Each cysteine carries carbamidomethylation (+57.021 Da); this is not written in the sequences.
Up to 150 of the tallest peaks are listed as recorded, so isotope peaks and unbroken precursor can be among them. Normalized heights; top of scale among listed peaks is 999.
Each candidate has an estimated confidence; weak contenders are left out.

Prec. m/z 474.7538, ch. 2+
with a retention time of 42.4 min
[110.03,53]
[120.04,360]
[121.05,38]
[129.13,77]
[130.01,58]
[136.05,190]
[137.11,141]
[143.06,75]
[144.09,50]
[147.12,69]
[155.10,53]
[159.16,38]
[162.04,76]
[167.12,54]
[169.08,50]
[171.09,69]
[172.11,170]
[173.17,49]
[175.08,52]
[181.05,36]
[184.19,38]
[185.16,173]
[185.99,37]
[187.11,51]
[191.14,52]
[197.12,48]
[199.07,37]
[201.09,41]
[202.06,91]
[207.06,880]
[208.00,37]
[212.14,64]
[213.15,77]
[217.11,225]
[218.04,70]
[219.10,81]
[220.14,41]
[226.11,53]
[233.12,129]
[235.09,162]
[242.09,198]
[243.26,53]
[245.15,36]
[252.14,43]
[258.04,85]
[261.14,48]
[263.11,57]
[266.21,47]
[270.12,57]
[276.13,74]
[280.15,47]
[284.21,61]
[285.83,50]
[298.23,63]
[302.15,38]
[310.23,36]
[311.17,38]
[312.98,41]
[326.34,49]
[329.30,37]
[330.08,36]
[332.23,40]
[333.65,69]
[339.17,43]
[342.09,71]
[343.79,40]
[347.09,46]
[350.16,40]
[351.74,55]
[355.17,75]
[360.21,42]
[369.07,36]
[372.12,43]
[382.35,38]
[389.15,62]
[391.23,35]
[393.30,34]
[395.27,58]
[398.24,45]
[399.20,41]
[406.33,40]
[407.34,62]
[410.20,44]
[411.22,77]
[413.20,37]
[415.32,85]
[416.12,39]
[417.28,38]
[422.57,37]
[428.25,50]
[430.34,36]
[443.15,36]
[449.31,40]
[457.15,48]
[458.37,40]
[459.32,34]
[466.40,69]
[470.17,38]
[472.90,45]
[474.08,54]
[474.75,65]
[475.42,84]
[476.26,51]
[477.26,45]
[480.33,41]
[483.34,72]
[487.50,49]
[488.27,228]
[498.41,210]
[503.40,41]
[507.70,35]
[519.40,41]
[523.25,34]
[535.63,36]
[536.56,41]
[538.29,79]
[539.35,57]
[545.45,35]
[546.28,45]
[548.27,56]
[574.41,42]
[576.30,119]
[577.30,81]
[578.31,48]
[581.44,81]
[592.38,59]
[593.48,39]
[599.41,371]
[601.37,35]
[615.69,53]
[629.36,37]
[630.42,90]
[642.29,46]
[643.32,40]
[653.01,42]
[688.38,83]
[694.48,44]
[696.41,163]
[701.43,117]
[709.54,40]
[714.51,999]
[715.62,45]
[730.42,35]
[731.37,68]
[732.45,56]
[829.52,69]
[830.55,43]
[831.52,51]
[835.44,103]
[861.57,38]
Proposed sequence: SFDTSLIR[Label:13C(6)15N(4)]
Match confidence: 0.99
Modifications: a heavy SILAC label on R8 | Elemental formula: C35[13C]6H67N7[15N]4O14 | Mass error: -2.2 ppm | Explained intensity: 33% | From protein: Renin receptor (ATP6AP2, O75787) | Residues: 268-275 | Protein's organism: Homo sapiens | Neutral mass: 947.493 Da
Matched peaks: immonium F (120.04), y1 (185.16), a2 (207.06), b2-H2O (217.11), b2 (235.09), y2 (298.23), b3 (350.16), y4-H2O (480.33), y4 (498.41), b5 (538.29), y5-H2O (581.44), y5 (599.41), y6-H2O (696.41), y6 (714.51), y6 13C (715.62)

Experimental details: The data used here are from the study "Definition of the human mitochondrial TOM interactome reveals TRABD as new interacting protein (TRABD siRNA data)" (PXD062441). Origin (species): Homo sapiens. Recorded for this sample: strain: HEK293 Flp-In T-REx; material: whole cell lysate; medium: SILAC DMEM high glucose with 10% dialyzed FBS; time: 72 h after siRNA transfection; silac mix: TRABD siRNA versus non-targeting siRNA. Protease: trypsin. Measured on Orbitrap Ascend (HCD). Fragment masses are of low resolution, good to about 0.5 m/z.